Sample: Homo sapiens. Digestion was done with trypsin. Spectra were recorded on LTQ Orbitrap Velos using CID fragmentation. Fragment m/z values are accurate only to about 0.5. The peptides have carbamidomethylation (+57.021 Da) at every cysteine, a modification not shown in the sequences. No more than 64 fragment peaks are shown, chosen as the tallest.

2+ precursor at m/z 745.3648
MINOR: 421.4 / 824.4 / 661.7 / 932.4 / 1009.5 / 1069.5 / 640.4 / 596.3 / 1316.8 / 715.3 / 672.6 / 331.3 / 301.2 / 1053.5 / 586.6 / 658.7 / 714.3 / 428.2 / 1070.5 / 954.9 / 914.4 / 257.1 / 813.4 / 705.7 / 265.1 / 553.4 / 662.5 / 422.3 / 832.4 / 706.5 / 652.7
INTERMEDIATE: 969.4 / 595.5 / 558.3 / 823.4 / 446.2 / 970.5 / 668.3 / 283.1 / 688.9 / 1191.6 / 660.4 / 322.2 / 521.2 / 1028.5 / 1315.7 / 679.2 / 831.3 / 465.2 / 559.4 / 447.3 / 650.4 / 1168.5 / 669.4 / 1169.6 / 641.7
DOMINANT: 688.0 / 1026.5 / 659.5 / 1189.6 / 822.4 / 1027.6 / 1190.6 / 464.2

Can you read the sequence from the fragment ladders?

Precursor m/z 745.3648, charge 2+, neutral mass 1488.715 Da.

Here is the y series, read from the C-terminus and starting from water plus a proton (19.018):
y2 322.2: +303.2 = a gap (could be F + R, or M(+15.99) + R, in either order)
y3 421.4: +99.2 = V
y4 558.3: +136.9 = H
y6 822.4: +264.1 = a gap (could be T + Y, in either order)
y7 969.4: +147.0 = F
y8 1026.5: +57.1 = G
y9 1189.6: +163.1 = Y
From the last y ion to the whole peptide (MH+): 300.1 = a gap (could be H + Y, or N + W, in either order)

b ladder, read from the N-terminal end, beginning with a proton (1.007):
b? 301.2: +300.2 = a gap (could be H + Y, or N + W, in either order)
b? 464.2: +163.0 = Y
b? 521.2: +57.0 = G
b? 668.3: +147.1 = F
b? 831.3: +163.0 = Y
b? 932.4: +101.1 = T
b? 1069.5: +137.1 = H
b? 1168.5: +99.0 = V
b? 1315.7: +147.2 = F
MH+ minus water minus the last b ion: 156.0 = R

These steps get as far as (300.2 Da)YGFYTHVFR, leaving the gaps open.

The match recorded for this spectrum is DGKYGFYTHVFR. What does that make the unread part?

Gap 300.2 -> DGK (300.143)
Calculated mass 1488.715 Da; observed 1488.715 Da.

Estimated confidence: 0.99
Peak labels:
mz,ion
322.2,y2+
421.4,y3+
558.3,y4+
822.4,y6+
969.4,y7+
1026.5,y8+
1189.6,y9+
595.5,y9++
688.0,y11++
301.2,b3+
464.2,b4+
521.2,b5+
668.3,b6+
831.3,b7+
932.4,b8+
1069.5,b9+
1168.5,b10+
1315.7,b11+
1009.5,y8-NH3+
283.1,b3-H2O+
446.2,b4-H2O+
813.4,b7-H2O+
914.4,b8-H2O+
659.5,y5+ or y10++
465.2,b4+ 13C
559.4,y4+ 13C
669.4,b6+ 13C
823.4,y6+ 13C
832.4,b7+ 13C
970.5,y7+ 13C
1027.6,y8+ 13C
1070.5,b9+ 13C
1169.6,b10+ 13C
1190.6,y9+ 13C
1316.8,b11+ 13C